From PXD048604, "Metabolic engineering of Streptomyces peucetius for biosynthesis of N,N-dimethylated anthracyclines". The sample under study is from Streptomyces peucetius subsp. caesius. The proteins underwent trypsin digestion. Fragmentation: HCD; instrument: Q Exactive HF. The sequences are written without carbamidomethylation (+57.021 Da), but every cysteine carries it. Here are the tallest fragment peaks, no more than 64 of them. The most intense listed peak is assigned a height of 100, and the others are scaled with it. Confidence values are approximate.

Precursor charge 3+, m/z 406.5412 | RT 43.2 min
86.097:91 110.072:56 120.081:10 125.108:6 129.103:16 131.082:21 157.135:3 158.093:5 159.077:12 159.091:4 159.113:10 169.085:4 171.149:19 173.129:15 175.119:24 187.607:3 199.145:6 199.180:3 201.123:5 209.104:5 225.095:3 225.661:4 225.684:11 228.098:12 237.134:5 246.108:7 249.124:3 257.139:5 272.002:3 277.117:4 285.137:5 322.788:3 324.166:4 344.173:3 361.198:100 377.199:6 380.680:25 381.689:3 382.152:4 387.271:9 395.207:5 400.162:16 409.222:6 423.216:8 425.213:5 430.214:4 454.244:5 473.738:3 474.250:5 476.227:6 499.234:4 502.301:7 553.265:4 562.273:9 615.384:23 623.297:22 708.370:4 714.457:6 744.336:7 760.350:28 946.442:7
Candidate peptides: {"LSASVHFDWR": 0.99}
Chemical formula: C56H80N16O15
Calculated mass: 1216.5989 Da
Share of listed intensity explained: 70%
Bonds covered: 8 of 9
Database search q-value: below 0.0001
Taxon: Streptomyces peucetius
Fragment matches:
175.119	y(1)+
361.198	y(2)+
476.227	y(3)+
623.297	y(4)+
760.350	y(5)+
380.680	y(5)++
430.214	y(6)++
946.442	y(7)+
473.738	y(7)++
201.123	b(2)+
158.093	y(1)-NH3+
344.173	y(2)-NH3+
173.129	a(2)+
131.082	int SA-CO
159.077	int SA
228.098	int SAS-H2O
237.134	int VH
246.108	int SAS
257.139	int HF-CO
285.137	int HF
324.166	int SVH
395.207	int ASVH
400.162	int HFD
499.234	int VHFD
86.097	L/I immonium
110.072	H immonium
120.081	F immonium
159.091	W immonium